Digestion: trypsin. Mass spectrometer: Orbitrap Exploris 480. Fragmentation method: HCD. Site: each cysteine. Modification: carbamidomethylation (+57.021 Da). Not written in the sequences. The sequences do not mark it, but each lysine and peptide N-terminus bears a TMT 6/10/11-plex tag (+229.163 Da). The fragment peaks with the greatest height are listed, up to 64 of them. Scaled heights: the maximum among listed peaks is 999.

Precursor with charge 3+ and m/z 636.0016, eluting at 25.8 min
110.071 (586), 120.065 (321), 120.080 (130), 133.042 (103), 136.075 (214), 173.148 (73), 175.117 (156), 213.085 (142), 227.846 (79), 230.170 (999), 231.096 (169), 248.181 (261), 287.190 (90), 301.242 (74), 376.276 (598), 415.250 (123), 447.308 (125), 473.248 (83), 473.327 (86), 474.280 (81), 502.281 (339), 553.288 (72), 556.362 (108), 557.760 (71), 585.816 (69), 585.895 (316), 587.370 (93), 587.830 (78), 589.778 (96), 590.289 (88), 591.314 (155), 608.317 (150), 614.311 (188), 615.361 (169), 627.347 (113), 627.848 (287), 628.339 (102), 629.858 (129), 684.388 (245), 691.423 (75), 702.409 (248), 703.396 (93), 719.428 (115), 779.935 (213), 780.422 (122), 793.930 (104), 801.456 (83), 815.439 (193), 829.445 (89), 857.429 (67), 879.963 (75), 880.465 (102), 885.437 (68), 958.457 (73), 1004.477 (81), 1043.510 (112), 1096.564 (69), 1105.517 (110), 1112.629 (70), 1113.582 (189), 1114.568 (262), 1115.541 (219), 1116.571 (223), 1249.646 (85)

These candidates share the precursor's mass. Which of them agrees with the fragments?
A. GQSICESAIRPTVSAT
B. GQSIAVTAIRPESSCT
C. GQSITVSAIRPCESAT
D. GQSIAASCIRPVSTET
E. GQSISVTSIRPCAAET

The answer is E.

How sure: almost certain, 99%
Ion assignments: y1 = 120.065, y9 = 1004.477, y10 = 1105.517, b1 = 287.190, b2 = 415.250, b3 = 502.281, b4 = 615.361, b5 = 702.409, b6 = 801.456, b10++ = 629.858, b13++ = 793.930, b14++ = 829.445, y2-H2O = 231.096, b5-H2O = 684.388, b15-NH3++ = 885.437, a3 = 474.280, a4 = 587.370, imm C(cam) = 133.042, whole tag = 230.170